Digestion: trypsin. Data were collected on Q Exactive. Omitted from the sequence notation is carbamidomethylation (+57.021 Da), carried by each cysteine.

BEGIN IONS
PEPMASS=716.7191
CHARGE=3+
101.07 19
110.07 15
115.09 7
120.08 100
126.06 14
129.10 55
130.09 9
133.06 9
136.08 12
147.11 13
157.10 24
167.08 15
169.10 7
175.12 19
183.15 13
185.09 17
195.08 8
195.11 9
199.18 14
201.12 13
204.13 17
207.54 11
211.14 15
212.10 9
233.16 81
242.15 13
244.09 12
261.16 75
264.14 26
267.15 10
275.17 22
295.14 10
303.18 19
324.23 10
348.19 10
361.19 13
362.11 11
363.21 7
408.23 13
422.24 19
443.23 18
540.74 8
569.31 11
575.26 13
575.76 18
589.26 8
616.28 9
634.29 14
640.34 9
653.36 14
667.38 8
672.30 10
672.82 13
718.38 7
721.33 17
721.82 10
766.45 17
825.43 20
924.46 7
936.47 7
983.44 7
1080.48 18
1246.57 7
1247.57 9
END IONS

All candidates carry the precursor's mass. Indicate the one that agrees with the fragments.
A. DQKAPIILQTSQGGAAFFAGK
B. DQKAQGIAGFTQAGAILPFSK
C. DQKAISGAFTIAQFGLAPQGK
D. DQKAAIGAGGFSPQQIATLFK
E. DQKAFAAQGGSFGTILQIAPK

Answer: A
Compare the matched b and y ions: 11 for A, 4 for B, 4 for C, 5 for D and 3 for E.

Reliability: 99%
Fragment assignments:
ion	m/z
immonium Q	101.07
immonium F	120.08
y1-H2O	129.10
y1-NH3	130.09
y1	147.11
y2	204.13
b2	244.09
y3	275.17
PII internal	324.23
y4	422.24
b4	443.23
y5	569.31
y6	640.34
b6	653.36
b7	766.45
y9	825.43
y10-NH3	936.47